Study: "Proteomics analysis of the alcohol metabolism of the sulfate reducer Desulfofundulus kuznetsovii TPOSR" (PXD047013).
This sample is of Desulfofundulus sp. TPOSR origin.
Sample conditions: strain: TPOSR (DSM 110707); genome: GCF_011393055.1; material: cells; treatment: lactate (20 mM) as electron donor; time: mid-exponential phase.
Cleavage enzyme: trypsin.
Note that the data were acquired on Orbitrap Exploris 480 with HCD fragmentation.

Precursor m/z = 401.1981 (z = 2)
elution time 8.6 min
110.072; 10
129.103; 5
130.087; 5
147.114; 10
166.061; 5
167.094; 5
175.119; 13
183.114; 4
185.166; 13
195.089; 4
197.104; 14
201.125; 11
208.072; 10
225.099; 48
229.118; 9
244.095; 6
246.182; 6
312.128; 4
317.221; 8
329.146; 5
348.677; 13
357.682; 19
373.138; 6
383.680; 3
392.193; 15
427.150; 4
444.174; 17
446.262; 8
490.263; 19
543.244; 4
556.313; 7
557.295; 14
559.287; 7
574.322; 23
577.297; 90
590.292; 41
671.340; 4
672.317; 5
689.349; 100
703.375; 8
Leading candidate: SHSSVER
Est. probability: 95%
Also possible: none
Mods: none | Share of listed intensity explained: 45% | Cleavages seen: 4 of 6 | Termini: one end was not made by the enzyme | Order not shown by the fragments: S4-E6
Peaks accounted for: y5 577.297; b2 225.099; y6++ 357.682; y4 490.263; precursor-H2O++ 392.193; a2 197.104; y1 175.119; y6-H2O++ 348.677; int VE-CO 201.125; Imm-H 110.072; int VE 229.118; y5-H2O 559.287; b3 312.128